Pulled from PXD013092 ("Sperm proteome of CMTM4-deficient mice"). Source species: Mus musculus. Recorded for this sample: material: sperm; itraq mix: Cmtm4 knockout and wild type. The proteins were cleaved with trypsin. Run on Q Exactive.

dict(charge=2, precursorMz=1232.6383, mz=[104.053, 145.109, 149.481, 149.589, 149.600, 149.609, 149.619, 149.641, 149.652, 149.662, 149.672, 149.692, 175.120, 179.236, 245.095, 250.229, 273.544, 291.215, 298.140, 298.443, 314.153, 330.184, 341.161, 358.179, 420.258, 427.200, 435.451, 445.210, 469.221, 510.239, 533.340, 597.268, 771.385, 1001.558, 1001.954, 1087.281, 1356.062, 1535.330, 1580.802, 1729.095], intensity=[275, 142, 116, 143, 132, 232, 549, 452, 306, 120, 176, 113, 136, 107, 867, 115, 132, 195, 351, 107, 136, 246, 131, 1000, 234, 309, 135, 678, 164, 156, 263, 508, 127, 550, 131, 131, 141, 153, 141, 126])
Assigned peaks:
- imm. M, 104.053
- cleaved tag, 145.109
- b(2)+, 245.095
- y(1)+, 291.215
- int PEA, 298.140
- a(3)+, 330.184
- int PGW, 341.161
- b(3)+, 358.179
- y(2)+, 420.258
- b(4)-H2O+, 427.200
- b(4)+, 445.210
- int PGWQ, 469.221
- y(3)+, 533.340
- y(7)+, 1001.558
Match: [Acetyl]-AMLSTSVVPEAFSTPGWQIEK[iTRAQ4plex] 90%
Modified residues: acetylation on the N-terminus and an iTRAQ 4-plex tag on K21; Precursor mass error: +5.8 ppm; Bonds covered: 7 of 20; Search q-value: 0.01; Observed mass: 2463.262 Da